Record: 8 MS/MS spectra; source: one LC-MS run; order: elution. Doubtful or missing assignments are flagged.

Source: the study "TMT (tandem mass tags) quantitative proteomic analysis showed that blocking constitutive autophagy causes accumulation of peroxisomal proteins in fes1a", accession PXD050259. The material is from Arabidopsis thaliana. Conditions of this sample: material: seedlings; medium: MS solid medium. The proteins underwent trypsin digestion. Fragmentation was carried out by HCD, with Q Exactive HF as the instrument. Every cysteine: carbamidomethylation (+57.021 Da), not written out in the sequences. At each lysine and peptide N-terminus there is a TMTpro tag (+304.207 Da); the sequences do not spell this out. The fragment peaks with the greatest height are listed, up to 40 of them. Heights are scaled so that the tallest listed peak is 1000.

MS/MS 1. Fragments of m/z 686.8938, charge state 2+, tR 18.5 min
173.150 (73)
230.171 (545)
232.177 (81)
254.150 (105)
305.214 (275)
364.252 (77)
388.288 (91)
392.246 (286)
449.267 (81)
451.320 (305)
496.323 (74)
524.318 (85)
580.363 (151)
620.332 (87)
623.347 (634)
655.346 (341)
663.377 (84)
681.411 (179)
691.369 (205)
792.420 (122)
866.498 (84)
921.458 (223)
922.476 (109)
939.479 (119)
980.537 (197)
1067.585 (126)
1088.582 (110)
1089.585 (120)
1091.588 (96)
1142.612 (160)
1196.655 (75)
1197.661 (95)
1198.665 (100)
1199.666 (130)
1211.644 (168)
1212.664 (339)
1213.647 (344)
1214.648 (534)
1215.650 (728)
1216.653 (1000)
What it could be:
- SGGGGATEK via the M+1 peak [99%]
Protein's organism: Arabidopsis thaliana
Order not fixed by the main ion series: none
Matched peaks: 305.214 intact tag; 364.252 a1; 392.246 b1; 449.267 b2; 451.320 y1; 580.363 y2; 620.332 b5; 663.377 a6; 681.411 y3; 691.369 b6; 792.420 b7; 866.498 y6; 921.458 b8; 980.537 y8

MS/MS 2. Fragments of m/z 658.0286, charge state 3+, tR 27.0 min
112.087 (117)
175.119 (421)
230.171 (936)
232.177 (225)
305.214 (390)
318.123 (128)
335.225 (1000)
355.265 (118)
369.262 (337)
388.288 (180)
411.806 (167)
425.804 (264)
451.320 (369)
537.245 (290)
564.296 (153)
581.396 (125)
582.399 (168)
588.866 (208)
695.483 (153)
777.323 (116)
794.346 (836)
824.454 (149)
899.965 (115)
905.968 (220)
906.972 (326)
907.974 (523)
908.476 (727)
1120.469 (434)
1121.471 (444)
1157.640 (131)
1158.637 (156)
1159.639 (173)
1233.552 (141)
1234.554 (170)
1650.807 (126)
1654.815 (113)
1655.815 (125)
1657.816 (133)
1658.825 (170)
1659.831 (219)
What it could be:
- KLPNDQETTCR via the M+2 peak [99%]
Order not fixed by the main ion series: P3-D5, Q6-E7, T8-C10
Matched peaks: 112.087 imm R-NH3; 175.119 y1; 305.214 intact tag; 318.123 y2-NH3; 369.262 b1++; 425.804 b2++; 537.245 y4; 588.866 b5++; 777.323 y6-NH3; 794.346 y6; 1120.469 y9; 1121.471 y9 13C; 1233.552 y10; 1234.554 y10 13C

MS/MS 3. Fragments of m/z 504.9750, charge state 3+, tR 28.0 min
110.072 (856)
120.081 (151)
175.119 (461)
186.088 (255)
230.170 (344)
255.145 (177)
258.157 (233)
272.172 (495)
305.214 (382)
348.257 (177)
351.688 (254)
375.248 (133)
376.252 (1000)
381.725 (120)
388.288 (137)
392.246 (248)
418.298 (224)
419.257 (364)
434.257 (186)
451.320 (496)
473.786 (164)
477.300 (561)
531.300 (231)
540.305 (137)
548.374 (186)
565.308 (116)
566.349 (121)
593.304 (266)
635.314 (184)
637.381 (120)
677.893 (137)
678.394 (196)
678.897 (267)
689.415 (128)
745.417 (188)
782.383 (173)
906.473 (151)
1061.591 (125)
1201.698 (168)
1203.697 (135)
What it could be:
- RATELADK via the M+1 peak [70%]
Matched peaks: 305.214 intact tag; 381.725 b4++; 451.320 y1; 473.786 b6++; 531.300 b7++; 566.349 y2; 637.381 y3; 745.417 b4-NH3; 1061.591 b7

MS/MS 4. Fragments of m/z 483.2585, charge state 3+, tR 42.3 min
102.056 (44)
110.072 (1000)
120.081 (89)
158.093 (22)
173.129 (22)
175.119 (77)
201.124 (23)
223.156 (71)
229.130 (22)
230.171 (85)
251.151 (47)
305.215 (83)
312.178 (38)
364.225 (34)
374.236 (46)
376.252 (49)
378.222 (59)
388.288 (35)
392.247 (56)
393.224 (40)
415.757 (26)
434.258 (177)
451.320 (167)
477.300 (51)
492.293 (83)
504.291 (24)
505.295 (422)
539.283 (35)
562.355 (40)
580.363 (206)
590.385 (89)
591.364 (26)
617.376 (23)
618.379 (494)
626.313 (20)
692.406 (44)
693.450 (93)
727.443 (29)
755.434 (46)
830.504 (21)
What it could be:
- SM(ox)SETVVFAR via the M+1 peak [90%]
Order not fixed by the main ion series: F8-A9
Matched peaks: 102.056 imm E; 120.081 imm F; 158.093 y1-NH3; 175.119 y1; 229.130 y2-NH3; 305.215 intact tag; 392.247 b1; 393.224 y3; 492.293 y4; 539.283 b2; 591.364 y5; 626.313 b3; 692.406 y6

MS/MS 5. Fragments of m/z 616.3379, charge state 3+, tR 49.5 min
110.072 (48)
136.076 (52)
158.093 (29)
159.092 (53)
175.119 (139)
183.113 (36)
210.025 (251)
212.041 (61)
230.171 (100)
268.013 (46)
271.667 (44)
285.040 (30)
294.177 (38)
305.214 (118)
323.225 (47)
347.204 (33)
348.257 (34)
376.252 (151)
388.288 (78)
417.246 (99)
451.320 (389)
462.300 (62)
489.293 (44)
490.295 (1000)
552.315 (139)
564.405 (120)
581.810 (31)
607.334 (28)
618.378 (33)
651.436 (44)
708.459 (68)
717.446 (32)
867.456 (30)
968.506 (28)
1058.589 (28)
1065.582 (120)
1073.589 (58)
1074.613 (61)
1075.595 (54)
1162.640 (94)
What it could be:
- ANPPPPTTVDYITR via the M+1 peak [99%]
Order not fixed by the main ion series: T8-D10, Y11-T13
Matched peaks: 136.076 imm Y; 158.093 y1-NH3; 175.119 y1; 305.214 intact tag; 348.257 a1; 376.252 b1; 462.300 a2; 490.295 b2; 552.315 y4; 581.810 y10++; 867.456 y7; 968.506 y8; 1162.640 b9-NH3

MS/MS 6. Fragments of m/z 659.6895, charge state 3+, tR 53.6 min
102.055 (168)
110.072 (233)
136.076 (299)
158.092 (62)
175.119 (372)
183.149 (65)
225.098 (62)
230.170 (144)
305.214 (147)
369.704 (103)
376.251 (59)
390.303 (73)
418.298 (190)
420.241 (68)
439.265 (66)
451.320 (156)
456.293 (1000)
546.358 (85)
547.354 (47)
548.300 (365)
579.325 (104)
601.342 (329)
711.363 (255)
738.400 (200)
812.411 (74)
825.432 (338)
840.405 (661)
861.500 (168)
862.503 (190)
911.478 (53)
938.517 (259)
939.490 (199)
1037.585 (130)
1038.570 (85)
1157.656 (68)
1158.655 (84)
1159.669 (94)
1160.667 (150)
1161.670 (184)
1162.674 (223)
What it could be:
- AGDYEVVLSHGQAGIR via the M+1 peak [99%]
Order not fixed by the main ion series: G2-D3, G11-I15
Matched peaks: 102.055 imm E; 110.072 imm H; 136.076 imm Y; 158.092 y1-NH3; 175.119 y1; 225.098 internal-SH; 305.214 intact tag; 369.704 y7++; 376.251 b1; 548.300 b3; 601.342 y6; 711.363 b4; 738.400 y7; 812.411 a5; 825.432 y8; 840.405 b5; 938.517 y9; 1037.585 y10

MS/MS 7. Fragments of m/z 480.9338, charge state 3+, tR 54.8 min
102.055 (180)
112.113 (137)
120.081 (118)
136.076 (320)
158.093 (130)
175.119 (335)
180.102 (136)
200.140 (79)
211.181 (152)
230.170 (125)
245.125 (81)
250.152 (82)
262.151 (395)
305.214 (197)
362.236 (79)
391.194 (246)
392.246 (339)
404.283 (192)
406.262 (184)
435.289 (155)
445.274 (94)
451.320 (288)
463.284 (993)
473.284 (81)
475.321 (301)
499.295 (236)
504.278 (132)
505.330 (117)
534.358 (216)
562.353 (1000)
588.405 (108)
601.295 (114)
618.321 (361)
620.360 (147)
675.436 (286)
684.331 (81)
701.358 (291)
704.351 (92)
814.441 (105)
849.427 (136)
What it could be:
- SAVLM(ox)NLESR via the M+1 peak [99%]
Order not fixed by the main ion series: none
Matched peaks: 102.055 imm E; 158.093 y1-NH3; 175.119 y1; 245.125 y2-NH3; 262.151 y2; 305.214 intact tag; 391.194 y3; 392.246 b1; 435.289 a2; 445.274 b2-H2O; 463.284 b2; 504.278 y4; 534.358 a3; 562.353 b3; 601.295 y5-NH3; 618.321 y5; 675.436 b4; 701.358 y6-CH4SO; 814.441 y7-CH4SO

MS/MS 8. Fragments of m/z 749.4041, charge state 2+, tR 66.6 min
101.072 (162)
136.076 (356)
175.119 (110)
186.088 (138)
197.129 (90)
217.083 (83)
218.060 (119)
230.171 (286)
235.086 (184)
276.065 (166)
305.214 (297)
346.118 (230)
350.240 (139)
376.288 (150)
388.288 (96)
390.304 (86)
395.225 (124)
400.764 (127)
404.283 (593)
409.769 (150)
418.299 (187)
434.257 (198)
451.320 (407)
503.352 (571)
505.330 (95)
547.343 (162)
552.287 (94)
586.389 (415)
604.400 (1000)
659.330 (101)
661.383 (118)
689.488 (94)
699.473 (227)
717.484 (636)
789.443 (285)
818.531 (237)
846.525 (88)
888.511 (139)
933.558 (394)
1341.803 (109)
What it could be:
- VVTITDCGQLS via the M+1 peak [99%]
Protein's organism: Arabidopsis thaliana
Order not fixed by the main ion series: C7-S11
Matched peaks: 101.072 imm Q; 186.088 internal-GQ; 217.083 internal-TD; 218.060 internal-CG; 276.065 internal-DC; 305.214 intact tag; 346.118 internal-CGQ; 376.288 a1; 404.283 b1; 503.352 b2; 586.389 b3-H2O; 604.400 b3; 689.488 a4; 699.473 b4-H2O; 717.484 b4; 818.531 b5; 933.558 b6